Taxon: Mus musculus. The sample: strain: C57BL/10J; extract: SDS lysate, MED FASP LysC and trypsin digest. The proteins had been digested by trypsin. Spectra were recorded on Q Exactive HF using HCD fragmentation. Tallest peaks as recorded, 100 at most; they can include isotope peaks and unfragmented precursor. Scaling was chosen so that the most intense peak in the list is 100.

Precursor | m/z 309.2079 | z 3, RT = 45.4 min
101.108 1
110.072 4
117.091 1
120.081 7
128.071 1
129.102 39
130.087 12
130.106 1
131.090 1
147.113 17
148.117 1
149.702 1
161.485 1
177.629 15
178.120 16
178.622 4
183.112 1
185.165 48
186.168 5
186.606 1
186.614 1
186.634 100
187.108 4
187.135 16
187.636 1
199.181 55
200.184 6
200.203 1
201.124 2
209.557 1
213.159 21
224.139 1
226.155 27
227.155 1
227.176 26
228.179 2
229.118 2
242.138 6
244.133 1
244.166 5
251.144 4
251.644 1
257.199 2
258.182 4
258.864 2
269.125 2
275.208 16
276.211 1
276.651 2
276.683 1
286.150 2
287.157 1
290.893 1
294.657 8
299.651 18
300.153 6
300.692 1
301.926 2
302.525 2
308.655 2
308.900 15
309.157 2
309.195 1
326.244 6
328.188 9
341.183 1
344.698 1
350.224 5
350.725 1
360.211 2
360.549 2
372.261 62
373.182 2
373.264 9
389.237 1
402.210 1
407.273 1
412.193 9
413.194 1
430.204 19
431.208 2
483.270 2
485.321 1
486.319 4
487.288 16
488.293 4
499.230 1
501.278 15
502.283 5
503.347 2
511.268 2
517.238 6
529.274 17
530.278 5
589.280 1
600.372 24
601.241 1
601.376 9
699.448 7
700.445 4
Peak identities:
ion	m/z
imm. K	101.108
y1-H2O+	129.102
y1-NH3+	130.087
y1-H2O+ 13C	130.106
y1-NH3+ 13C	131.090
y1+	147.113
y1+ 13C	148.117
y3-NH3++	178.120
y3-NH3++ 13C	178.622
int. IV-CO	185.165
int. IV-CO 13C	186.168
y3++	186.634
y3++ 13C	187.135
y3++ 13C2	187.636
a2+	199.181
a2+ 13C	200.184
int. LD-CO	201.124
int. IV	213.159
int. PK	226.155
b2+	227.176
b2+ 13C	228.179
int. LD	229.118
y2-H2O+	257.199
y2-NH3+	258.182
y2+	275.208
y2+ 13C	276.211
y5++	300.692
b3+	326.244
int. VLD	328.188
int. DPK	341.183
y6++	350.224
y6++ 13C	350.725
y3+	372.261
y3+ 13C	373.264
y4+	487.288
y4+ 13C	488.293
y5+	600.372
y5+ 13C	601.376
Peptide matches: {"LIVLDPKK": "high"}
Elemental formula: C44H80N10O11; Error: +1.2 ppm; Cleavages seen: 6 of 7; Species: Mus musculus; Order not shown by the fragments: none